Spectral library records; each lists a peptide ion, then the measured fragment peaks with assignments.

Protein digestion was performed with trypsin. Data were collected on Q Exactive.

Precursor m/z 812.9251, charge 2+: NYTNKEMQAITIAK
136.076|100 <immonium Y>, 129.103|99 <y1-H2O>,
250.120|98 <a2>, 218.150|72 <y2>,
147.113|53 <y1>, 278.115|43 <b2>,
110.072|39, 130.087|27 <y1-NH3>,
233.092|25, 331.236|24 <y3>,
226.120|22, 1004.546|21 <y9>,
733.328|19, 432.283|18 <y4>,
175.119|17, 187.145|16 <IT-CO internal>,
1678.144|15, 146.061|15,
1133.642|13, 301.130|13,
1010.411|11, 644.960|11,
379.161|10 <b3>, 101.071|10 <immonium Q>,
200.140|10 <y2-H2O>, 215.139|10 <IT internal>,
875.504|10 <y8>, 261.088|10 <b2-NH3>,
201.123|9 <y2-NH3>, 286.178|9 <AIT internal>,
389.147|8 <EMQ internal>, 120.081|8,
371.138|8 <EMQ-H2O internal>, 293.824|8,
225.046|7, 130.039|7,
179.583|6
Match confidence: high

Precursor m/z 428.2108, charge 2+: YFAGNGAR
136.076|100 <immonium Y>, 545.282|62 <y6>,
120.082|54 <immonium F>, 283.145|33 <a2>,
692.347|17 <y7>, 474.243|16 <y5>,
175.120|14 <y1>, 129.103|12,
471.293|11, 207.113|10,
368.194|8, 258.146|7,
255.109|6, 101.071|6 <AG-CO internal>,
143.119|6, 158.093|6 <y1-NH3>,
147.113|5, 169.134|5,
119.050|5, 257.161|4,
325.190|4, 528.255|4 <y6-NH3>,
130.087|4, 286.151|4 <y3-NH3>,
275.173|4, 457.216|4 <y5-NH3>,
307.146|3, 110.072|3,
457.254|3, 311.141|3 <b2>,
400.194|3 <y4-NH3>, 326.148|3,
283.106|3, 197.129|3,
175.087|3, 300.132|3 <AGNG internal>,
417.222|3 <y4>, 191.119|3,
240.135|3, 145.097|2,
340.199|2, 238.124|2,
341.184|2, 112.088|2 <immonium R-NH3>,
198.088|2, 303.179|2 <y3>,
129.067|2 <AG internal>, 623.263|2,
115.087|2, 564.317|2,
126.056|2, 181.061|2,
341.146|2, 243.109|2 <AGN internal>,
173.129|2, 203.129|2,
162.092|2, 465.247|2,
133.044|1, 172.072|1 <GN internal>,
155.082|1, 550.264|1,
511.230|1, 229.095|1 <GNG internal>
Match confidence: high

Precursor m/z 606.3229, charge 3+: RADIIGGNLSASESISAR
797.425|100 <b8>, 907.443|42 <y9>,
749.381|42 <y7>, 569.343|41 <b5>,
820.415|32 <y8>, 136.076|26,
129.103|26, 120.081|25,
456.258|25 <b4>, 533.304|23 <y5>,
175.119|20 <y1>, 110.071|19,
244.166|19, 343.172|18 <b3>,
908.459|15, 185.164|13,
772.395|13, 147.113|13,
999.517|11, 877.425|11,
213.160|10, 683.384|10 <b7>,
333.189|9 <y3>, 769.441|8,
457.246|7, 662.352|7 <y6>,
201.124|7 <LS internal>, 172.072|7 <GN internal>,
721.073|6, 750.374|6,
127.051|6, 159.077|6 <SA internal>,
657.372|6, 668.250|6,
327.200|6, 422.555|5,
200.138|5, 158.093|5 <y1-NH3>,
115.051|4 <GG internal>, 397.263|4,
215.139|4, 270.215|4,
183.112|4 <LS-H2O internal>, 229.095|4 <GGN internal>,
217.083|4 <SE internal>
Match confidence: high

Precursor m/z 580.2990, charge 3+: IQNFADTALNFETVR
120.081|100 <immonium F>, 765.391|90 <y6>,
651.345|58 <y5>, 175.119|43 <y1>,
748.364|40 <y6-NH3>, 375.237|36 <y3>,
504.279|35 <y4>, 234.124|27 <NF-CO internal>,
878.483|23 <y7>, 242.151|21 <b2>,
262.119|19 <NF internal>, 356.196|17 <b3>,
861.433|15 <y7-NH3>, 129.103|15,
131.118|12, 136.076|11,
776.354|11, 333.158|10 <NFA internal>,
505.272|10, 274.189|10 <y2>,
173.129|10 <TV-CO internal>, 444.188|10,
373.151|10 <NFE-H2O internal>, 158.093|9 <y1-NH3>,
147.113|9, 228.134|9 <LN internal>,
257.162|9 <y2-NH3>, 199.072|9,
503.260|9 <b4>, 270.108|9,
173.092|8 <TA internal>, 390.176|8 <QNF internal>,
157.133|8, 201.123|8 <TV internal>,
207.098|8, 243.109|7 <QN internal>,
101.071|7 <immonium Q>, 733.370|7,
378.168|7 <FET internal>, 225.123|6 <b2-NH3>,
433.188|6, 145.097|6 <TA-CO internal>,
486.266|6 <y4-H2O>, 203.103|6,
461.211|6, 358.209|5 <y3-NH3>,
226.083|5, 130.065|5,
767.388|5, 558.223|5,
277.118|5 <FE internal>, 183.113|5 <TV-H2O internal>,
245.093|5, 103.055|5,
334.140|5 <FAD internal>, 719.306|4,
187.072|4 <AD internal>, 294.181|4,
130.087|4, 730.337|4,
116.071|4, 391.164|3 <NFE internal>,
1050.551|3 <y9>, 689.323|3 <b6>
Match confidence: high